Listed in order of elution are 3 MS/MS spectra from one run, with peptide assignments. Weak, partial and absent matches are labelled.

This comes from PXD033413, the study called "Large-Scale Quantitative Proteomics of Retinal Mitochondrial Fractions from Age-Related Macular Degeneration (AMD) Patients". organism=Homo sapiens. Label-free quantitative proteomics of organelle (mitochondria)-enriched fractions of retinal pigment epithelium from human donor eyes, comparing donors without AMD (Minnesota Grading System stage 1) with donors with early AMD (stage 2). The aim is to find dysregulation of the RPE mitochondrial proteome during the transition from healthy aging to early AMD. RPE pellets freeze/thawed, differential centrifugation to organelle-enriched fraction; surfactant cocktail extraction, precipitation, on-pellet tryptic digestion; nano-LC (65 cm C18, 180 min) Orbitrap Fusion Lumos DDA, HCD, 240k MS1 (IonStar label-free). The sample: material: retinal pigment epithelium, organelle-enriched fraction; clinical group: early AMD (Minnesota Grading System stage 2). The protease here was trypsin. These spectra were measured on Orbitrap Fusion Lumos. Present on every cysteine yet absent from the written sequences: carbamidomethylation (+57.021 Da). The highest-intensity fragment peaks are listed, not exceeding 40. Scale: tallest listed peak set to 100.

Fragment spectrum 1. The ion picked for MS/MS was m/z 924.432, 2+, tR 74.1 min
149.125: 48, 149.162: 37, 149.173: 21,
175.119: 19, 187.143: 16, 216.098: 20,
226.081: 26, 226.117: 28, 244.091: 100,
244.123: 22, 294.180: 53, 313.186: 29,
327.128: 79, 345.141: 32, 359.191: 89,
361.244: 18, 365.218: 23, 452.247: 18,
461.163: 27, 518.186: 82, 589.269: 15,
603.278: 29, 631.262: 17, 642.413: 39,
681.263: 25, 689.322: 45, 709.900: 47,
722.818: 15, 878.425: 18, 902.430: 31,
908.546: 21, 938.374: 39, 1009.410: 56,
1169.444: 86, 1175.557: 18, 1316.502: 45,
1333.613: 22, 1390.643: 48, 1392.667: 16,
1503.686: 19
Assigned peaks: 359.191 -> y3 +PS[+27.9949]K | 689.322 -> y6 +GCI | 902.430 -> y8 +NV | 1175.557 -> y10 +CL | 1333.613 -> y12 +GT | 1390.643 -> y13 +G | 244.091 -> b2 +NE | 345.141 -> b3 +T | 244.123 -> y2-H2O | 226.081 -> b2-H2O | 327.128 -> b3-H2O | 216.098 -> a2
ID: NETLGGTCLNVGCIPS[+27.9949]K
Estimated confidence: 90%
Also possible: n/a
Share of listed intensity explained: 37%
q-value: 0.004

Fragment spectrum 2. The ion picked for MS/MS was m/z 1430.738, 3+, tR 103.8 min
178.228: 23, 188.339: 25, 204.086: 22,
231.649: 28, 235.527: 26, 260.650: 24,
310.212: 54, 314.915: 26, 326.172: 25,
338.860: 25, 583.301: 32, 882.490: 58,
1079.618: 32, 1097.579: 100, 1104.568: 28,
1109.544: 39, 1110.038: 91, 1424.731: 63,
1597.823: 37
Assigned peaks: 1104.568 -> y10 | 1109.544 -> y21++ | 583.301 -> b5 | 882.490 -> b8 +TVV | 1097.579 -> b10 +SQ | 1424.731 -> b13 +PTE | 310.212 -> internal PVL | 326.172 -> internal PEV | 1110.038 -> y21++ iso1
ID: KEPEVTVVSQPTEPQPVLIPSININSDSGENKEEIGSLSK as its M+1 isotope
Estimated confidence: 60%
Also possible: n/a

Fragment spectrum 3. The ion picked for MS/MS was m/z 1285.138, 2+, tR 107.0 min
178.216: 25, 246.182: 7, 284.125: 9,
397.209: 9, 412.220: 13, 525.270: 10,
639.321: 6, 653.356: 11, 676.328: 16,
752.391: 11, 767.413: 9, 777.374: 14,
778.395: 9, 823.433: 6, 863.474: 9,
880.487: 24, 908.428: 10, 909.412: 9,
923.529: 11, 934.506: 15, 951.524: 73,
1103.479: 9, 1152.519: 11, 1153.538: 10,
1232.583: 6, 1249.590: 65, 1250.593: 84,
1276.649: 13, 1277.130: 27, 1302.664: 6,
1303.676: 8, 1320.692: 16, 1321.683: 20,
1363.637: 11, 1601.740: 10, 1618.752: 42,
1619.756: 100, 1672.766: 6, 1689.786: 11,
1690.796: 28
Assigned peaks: 246.182 -> y2 +VK | 676.328 -> y6 | 777.374 -> y7 +T | 908.428 -> y8 +M | 1152.519 -> y10 +PF | 1249.590 -> y11 +P | 1363.637 -> y12 +N | 1618.752 -> y15 +PGT | 1689.786 -> y16 +A | 412.220 -> b4 | 653.356 -> b6 +LQ | 767.413 -> b7 +N | 880.487 -> b8 +L | 951.524 -> b9 +A | 1320.692 -> b13 | 1232.583 -> y11-NH3 | 1601.740 -> y15-NH3 | 1672.766 -> y16-NH3 | 863.474 -> b8-NH3 | 934.506 -> b9-NH3 | 1302.664 -> b13-H2O | 1303.676 -> b13-NH3 | 1153.538 -> b22-H2O++ | 923.529 -> a9 | 1276.649 -> precursor-NH3++ | 284.125 -> internal PAD | 397.209 -> internal PADL | 1250.593 -> y11 iso1
ID: KPADLQNLAPGTNPPFMTFD[-18.0106]GEVK
Estimated confidence: 65%
Also possible: KPADLQNLAPGTNPPFMTFDGE[-18.0106]VK (20%)